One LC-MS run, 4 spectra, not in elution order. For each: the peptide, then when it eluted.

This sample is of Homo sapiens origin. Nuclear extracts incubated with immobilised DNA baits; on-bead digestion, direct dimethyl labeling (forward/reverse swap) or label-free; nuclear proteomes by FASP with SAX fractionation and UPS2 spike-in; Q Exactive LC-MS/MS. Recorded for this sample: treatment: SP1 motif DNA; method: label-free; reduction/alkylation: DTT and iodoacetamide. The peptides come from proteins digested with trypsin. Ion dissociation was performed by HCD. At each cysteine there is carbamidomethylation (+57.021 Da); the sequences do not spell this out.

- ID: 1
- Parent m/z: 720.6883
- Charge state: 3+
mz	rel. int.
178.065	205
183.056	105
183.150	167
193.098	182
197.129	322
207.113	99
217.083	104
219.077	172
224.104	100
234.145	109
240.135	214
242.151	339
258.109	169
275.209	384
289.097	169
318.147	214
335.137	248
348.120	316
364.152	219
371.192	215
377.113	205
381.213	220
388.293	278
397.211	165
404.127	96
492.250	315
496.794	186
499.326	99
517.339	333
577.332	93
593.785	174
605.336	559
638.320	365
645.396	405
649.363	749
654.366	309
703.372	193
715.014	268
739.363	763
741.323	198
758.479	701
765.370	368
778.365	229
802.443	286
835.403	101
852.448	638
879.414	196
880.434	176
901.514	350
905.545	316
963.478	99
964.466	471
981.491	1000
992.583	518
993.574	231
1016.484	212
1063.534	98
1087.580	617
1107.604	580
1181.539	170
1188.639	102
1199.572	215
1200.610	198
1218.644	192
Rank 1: KSEFLCCQDSFLQEIKK
Confidence in the match: 99%
Interpreted peaks:
- 758.479: y6
- 1107.604: y9
- 605.336: b5
- 992.583: y8
- 964.466: y15-NH3 2+
- 645.396: y5
- 275.209: y2
- 765.370: b6
- 517.339: y4
- 905.545: y7
- 492.250: b4
- 388.293: y3
- 715.014: precursor-NH3 3+
- 778.365: y12 2+
- 364.152: internal SEF
- 371.192: internal LQE
- 1016.484: y16 2+
- 1218.644: y10-NH3
- 496.794: y8 2+
- 499.326: y4-H2O
- 404.127: internal CQD
Elution time: 76.3 minutes

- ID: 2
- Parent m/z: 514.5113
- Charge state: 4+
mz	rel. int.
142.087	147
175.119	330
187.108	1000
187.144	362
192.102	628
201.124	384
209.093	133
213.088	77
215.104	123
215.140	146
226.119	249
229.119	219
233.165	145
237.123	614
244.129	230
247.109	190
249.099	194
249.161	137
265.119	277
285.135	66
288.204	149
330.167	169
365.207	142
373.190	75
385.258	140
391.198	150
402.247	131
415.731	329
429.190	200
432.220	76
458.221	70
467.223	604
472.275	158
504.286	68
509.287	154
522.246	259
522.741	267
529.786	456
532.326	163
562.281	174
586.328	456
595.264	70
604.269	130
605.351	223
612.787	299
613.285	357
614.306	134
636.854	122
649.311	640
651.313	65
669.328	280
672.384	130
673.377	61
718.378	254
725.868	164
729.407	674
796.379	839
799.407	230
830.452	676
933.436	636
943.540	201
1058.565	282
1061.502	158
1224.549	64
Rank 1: DVDKFLLYQHFSCNIR
Confidence in the match: 99%
Interpreted peaks:
- 187.108: a2
- 796.379: y6
- 649.311: y5
- 933.436: y7
- 467.223: y7 2+
- 613.285: y9 2+ iso1
- 175.119: y1
- 612.787: y9 2+
- 669.328: y10 2+
- 522.741: y8-NH3 2+
- 522.246: y8-H2O 2+
- 718.378: b6
- 244.129: internal DK
- 799.407: y12 2+
- 429.190: internal YQH
- 562.281: y4
- 725.868: y11 2+
- 1061.502: y8
- 391.198: internal DKF
- 288.204: y2
- 614.306: y14 3+
- 402.247: y3
- 604.269: y9-NH3 2+
- 215.104: b2
- 458.221: b4
- 504.286: internal DKFL
- 285.135: internal HF
- 1224.549: y9
Elution time: 85.8 minutes

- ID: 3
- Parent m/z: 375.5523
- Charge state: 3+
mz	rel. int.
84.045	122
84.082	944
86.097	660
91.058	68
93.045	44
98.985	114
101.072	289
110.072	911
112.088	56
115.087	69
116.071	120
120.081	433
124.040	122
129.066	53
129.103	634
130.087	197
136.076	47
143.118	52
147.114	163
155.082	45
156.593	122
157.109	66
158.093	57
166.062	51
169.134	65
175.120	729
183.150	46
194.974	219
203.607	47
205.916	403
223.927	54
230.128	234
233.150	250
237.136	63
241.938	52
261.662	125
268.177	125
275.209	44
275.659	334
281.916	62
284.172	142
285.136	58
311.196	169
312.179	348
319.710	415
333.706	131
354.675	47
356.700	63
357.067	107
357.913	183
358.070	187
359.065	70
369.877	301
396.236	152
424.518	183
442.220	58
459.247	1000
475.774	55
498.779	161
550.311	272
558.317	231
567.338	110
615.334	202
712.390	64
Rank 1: KRQPGVFHR
Confidence in the match: 99%
Interpreted peaks:
- 459.247: y3
- 84.082: imm K-NH3
- 110.072: imm H
- 175.120: y1
- 120.081: imm F
- 312.179: y2
- 275.659: b5-NH3 2+
- 369.877: precursor-NH3 3+
- 101.072: imm Q
- 550.311: b5-NH3
- 230.128: y3 2+
- 558.317: y4
- 615.334: y5
- 498.779: y8 2+
- 396.236: b3-NH3
- 284.172: b5 2+
- 333.706: b6 2+
- 268.177: b2-NH3
- 156.593: y2 2+
- 84.045: imm Q-NH3
- 567.338: b5
- 157.109: y1-H2O
- 712.390: y6
- 356.700: y6 2+
- 285.136: internal FH
- 442.220: y3-NH3
- 158.093: y1-NH3
- 112.088: imm R-NH3
- 475.774: b8 2+
- 155.082: internal PG
Elution time: 9.5 minutes

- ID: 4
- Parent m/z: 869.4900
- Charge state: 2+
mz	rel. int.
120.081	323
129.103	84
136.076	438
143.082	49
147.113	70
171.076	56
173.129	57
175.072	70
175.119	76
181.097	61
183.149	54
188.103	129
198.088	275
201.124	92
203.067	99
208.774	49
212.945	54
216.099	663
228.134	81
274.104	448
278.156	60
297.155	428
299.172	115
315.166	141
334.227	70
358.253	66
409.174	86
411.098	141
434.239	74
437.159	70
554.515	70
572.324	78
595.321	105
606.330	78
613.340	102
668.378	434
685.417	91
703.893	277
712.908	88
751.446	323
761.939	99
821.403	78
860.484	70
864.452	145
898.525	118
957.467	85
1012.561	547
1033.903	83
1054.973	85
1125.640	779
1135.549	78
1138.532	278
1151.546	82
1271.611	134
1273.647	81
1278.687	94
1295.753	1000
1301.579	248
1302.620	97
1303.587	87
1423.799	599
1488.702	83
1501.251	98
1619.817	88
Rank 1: NTVQGIINFYTALRK
Confidence in the match: 99%
Interpreted peaks:
- 1295.753: y11
- 1125.640: y9
- 216.099: b2
- 1423.799: y12
- 1012.561: y8
- 136.076: imm Y
- 297.155: b3-H2O
- 120.081: imm F
- 751.446: y6
- 703.893: y12-NH3 2+
- 198.088: b2-H2O
- 315.166: b3
- 188.103: a2
- 898.525: y7
- 299.172: internal QGI
- 595.321: b6-H2O
- 613.340: b6
- 761.939: y13 2+
- 201.124: internal TV
- 129.103: y1-H2O
- 228.134: internal VQ
- 147.113: y1
- 860.484: precursor-H2O 2+
- 173.129: internal TV-CO
Elution time: 105.9 minutes